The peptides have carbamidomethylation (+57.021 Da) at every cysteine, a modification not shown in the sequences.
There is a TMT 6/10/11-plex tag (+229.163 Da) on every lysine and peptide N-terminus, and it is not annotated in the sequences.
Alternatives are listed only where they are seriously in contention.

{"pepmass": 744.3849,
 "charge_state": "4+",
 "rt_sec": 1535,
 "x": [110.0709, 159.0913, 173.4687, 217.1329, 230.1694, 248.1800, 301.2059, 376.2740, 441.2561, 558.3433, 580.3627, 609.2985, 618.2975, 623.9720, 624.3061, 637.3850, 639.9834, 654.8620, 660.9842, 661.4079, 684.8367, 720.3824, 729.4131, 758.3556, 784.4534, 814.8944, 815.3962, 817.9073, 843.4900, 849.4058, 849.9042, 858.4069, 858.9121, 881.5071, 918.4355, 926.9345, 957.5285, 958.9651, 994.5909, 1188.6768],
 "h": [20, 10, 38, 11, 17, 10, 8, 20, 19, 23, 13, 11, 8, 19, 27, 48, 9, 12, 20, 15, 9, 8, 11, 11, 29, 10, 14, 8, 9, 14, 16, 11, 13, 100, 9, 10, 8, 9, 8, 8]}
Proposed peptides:
- AGTVWVNCHNM[+15.9949]LSHQLPFGGFK [confident]
Mods: oxidation on M11; Chemical formula: C129[13C]8H206N34[15N]2O34S2; Precursor error: -1.4 ppm; Share of listed intensity explained: 71%; Bond coverage: 15 of 21; Observed mass: 2973.510 Da; Order taken from the database: G2-V4, W5-V6, C8-N10, G20-F21
Matched peaks: 110.0709 immonium H | 159.0913 immonium W | 230.1694 whole tag | 301.2059 b1 | 376.2740 y1 | 441.2561 y6++ | 558.3433 b4 | 580.3627 y3 | 618.2975 b14+++ | 637.3850 y4 | 660.9842 b15+++ | 684.8367 b10++ | 758.3556 b11++ | 784.4534 y5 | 814.8944 b12++ | 815.3962 b12++ 13C | 843.4900 b6 | 849.4058 b13-H2O++ | 849.9042 b13-NH3++ | 858.4069 b13++ | 858.9121 b13++ 13C | 881.5071 y6 | 918.4355 b14-NH3++ | 926.9345 b14++ | 957.5285 b7 | 994.5909 y7

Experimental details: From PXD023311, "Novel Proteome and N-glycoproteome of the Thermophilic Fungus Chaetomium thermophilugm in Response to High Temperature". Species: Thermochaetoides thermophila. The sample: strain: CGMCC 3.17990; material: mycelium; medium: CCM medium; time: 3 days growth; temperature: 30, 50 and 55 °C mixed in one TMT set; fraction: 14. Digestion was done with trypsin. The spectra come from Q Exactive Plus, and fragmentation was by HCD.